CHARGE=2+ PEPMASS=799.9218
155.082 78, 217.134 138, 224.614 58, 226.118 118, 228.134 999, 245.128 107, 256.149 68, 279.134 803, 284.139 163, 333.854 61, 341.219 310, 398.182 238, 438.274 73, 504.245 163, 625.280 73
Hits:
1. INLIPWNPFPGAPY, 0.90
Mods: none; Mass error: -0.2 ppm; Share of listed intensity explained: 92%; Cleavages seen: 4 of 13; From protein: Dual-specificity RNA methyltransferase RlmN (rlmN, B4EZT6); Residues: 315-328; Precursor neutral mass: 1597.829 Da; Specificity: one end was not made by the enzyme; Stretches of unproven order: I1-N2, I4-F9, P10-A12, P13-Y14
Matched peaks:
155.082 78 [PG internal], 217.134 138 [PF-CO internal], 224.614 58 [n/a], 226.118 118 [PGA internal], 228.134 999 [b2], 245.128 107 [PF internal], 256.149 68 [n/a], 279.134 803 [y2], 284.139 163 [PW internal], 333.854 61 [n/a], 341.219 310 [b3], 398.182 238 [PWN internal], 438.274 73 [NLIP internal], 504.245 163 [y5], 625.280 73 [n/a]

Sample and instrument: The study covers Candida albicans and Proteus mirabilis HI4320. The sample: strain: HI4320; medium: KBM cell culture medium; treatment: none (unconditioned medium); time: 5 h. Digestion was done with trypsin. These spectra were measured on Q Exactive HF.